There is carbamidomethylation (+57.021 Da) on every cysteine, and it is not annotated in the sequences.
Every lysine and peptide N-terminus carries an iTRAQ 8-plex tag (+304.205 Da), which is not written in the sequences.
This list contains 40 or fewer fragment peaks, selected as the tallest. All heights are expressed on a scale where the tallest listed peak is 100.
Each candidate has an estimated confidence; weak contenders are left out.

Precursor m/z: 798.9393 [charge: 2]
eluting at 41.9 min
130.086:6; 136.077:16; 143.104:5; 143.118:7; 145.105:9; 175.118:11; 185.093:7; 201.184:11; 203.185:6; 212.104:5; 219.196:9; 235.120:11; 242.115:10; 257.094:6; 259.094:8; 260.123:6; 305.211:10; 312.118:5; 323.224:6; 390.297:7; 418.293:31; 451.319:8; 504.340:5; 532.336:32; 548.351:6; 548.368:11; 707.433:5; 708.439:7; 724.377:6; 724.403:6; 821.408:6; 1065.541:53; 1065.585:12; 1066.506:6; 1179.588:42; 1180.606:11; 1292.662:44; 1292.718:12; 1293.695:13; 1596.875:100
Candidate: LNPFGNTFLNR
Estimated probability: 90%
Mods: only the fixed ones | Calculated monoisotopic mass: 1595.8727 Da | Mass error: -5.4 ppm | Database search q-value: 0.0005 | From protein: EH domain containing 2 (EHD2, A0ABI8ACV1) | Residues: 125-135 | Protein's organism: Felis catus | Measured neutral mass: 1595.864 Da | Residues whose order the peaks leave open: P3-N10
Fragment assignments:
| m/z | ion |
|---|---|
| 175.118 | y1+ |
| 1065.541 | y9+ |
| 1179.588 | y10+ |
| 418.293 | b1+ |
| 532.336 | b2+ |
| 390.297 | a1+ |
| 504.340 | a2+ |
| 1596.875 | p+ |
| 305.211 | whole tag |

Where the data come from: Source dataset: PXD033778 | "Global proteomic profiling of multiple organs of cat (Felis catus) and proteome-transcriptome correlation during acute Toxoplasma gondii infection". Organism: Felis catus. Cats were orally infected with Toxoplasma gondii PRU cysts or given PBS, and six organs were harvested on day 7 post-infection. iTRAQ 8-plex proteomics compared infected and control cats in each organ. Digestion protease: trypsin. Data were collected on TripleTOF 5600.